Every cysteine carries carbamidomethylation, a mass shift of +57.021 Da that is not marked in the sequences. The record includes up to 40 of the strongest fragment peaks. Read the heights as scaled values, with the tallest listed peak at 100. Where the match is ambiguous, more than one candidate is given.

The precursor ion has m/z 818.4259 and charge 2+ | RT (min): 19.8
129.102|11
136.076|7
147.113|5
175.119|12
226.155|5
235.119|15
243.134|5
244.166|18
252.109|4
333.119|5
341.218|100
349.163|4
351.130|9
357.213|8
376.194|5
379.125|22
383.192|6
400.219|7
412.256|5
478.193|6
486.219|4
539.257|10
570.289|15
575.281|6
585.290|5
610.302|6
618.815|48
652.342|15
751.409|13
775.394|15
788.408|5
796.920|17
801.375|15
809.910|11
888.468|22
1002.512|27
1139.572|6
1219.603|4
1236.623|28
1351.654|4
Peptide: [+43.0058]-KLDPHNHVLYSNR (0.90)
Mods: carbamylation on the N-terminus; Formula: C71H110N24O21; Theoretical neutral mass: 1634.8277 Da; Error: +5.8 ppm; Taxon: Homo sapiens
Peak annotations: 175.12 -> y1; 376.19 -> y3; 539.26 -> y4; 652.34 -> y5; 751.41 -> y6; 888.47 -> y7; 1002.51 -> y8; 1139.57 -> y9; 570.29 -> y9^2; 1236.62 -> y10; 618.82 -> y10^2; 1351.65 -> y11; 400.22 -> b3; 1219.60 -> y10-NH3; 610.30 -> y10-NH3^2; 383.19 -> b3-NH3; 809.91 -> parent-NH3^2; 235.12 -> internal PH; 252.11 -> internal HN; 349.16 -> internal PHN; 486.22 -> internal PHNH; 585.29 -> internal PHNHV; 136.08 -> immonium Y

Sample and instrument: The sample derives from Homo sapiens. Conditions of this sample: clinical group: histologically normal; time: adult; material: monocytes; extract: basic reversed-phase peptide fractionation; method: basic reversed-phase fractionation, LTQ Orbitrap Elite; fraction: 07. Which fragmentation method? HCD.